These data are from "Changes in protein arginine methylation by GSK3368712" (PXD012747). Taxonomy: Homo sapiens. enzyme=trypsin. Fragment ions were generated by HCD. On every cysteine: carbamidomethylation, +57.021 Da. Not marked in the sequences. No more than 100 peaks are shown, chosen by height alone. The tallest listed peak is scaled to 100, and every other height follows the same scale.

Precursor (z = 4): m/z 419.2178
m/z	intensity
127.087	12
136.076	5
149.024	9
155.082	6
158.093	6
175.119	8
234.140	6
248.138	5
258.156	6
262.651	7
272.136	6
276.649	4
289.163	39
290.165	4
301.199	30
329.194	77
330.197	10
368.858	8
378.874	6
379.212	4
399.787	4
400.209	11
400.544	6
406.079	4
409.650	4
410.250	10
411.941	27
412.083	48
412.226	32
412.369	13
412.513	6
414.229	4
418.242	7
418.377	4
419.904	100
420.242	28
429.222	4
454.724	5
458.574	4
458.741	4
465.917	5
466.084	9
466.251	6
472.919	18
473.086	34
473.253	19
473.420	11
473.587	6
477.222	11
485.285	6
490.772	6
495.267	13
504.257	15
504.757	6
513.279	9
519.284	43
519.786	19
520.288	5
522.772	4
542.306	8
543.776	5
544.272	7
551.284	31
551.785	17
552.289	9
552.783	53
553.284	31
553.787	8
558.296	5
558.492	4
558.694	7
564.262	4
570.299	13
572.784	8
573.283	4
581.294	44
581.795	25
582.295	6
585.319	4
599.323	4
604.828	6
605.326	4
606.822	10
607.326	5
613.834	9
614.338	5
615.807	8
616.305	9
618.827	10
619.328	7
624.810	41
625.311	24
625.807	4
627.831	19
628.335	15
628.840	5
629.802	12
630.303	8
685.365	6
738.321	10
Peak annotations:
mz,ion
175.119,y1 +R
289.163,y3 +GG
477.222,y5 +GM
564.262,y6 +S
738.321,y8 +SS
454.724,y9 2+ +R[Methyl]
504.257,y10 2+ +V
552.783,y11 2+ +P
368.858,y11 3+
581.294,y12 2+ +G
624.810,y13 2+ +S
258.156,b2 +R[Methyl]S
329.194,b3 +A
513.279,b5 +PS
570.299,b6 +G
599.323,b12 2+
627.831,b13 2+ +G
158.093,y1-NH3
272.136,y3-NH3
543.776,y11-H2O 2+
544.272,y11-NH3 2+
572.784,y12-NH3 2+
615.807,y13-H2O 2+
495.267,b5-H2O
248.138,b5-H2O 2+
276.649,b6-H2O 2+
618.827,b13-H2O 2+
301.199,a3
485.285,a5
542.306,a6
127.087,internal-GP-CO
155.082,internal-GP
290.165,y3 M+1
330.197,b3 M+1
504.757,y10 2+ M+1
553.284,y11 2+ M+1
553.787,y11 2+ M+2
573.283,y12-NH3 2+ M+1
581.795,y12 2+ M+1
582.295,y12 2+ M+2
616.305,y13-H2O 2+ M+1
619.328,b13-H2O 2+ M+1
625.311,y13 2+ M+1
628.335,b13 2+ M+1
628.840,b13 2+ M+2
Putative peptide: R[Methyl]SAPSGPVR[Methyl]SSSGMGGR
Conf.: good
Chemical formula: C66H116N26O23S
Precursor error: -0.4 ppm
Cleavages seen: 13 of 16
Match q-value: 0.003
Protein: RNA-binding motif protein, X chromosome (RBMX, P38159)
Residues: 164-180
Observed mass: 1672.842 Da
Order taken from the database: R1-S2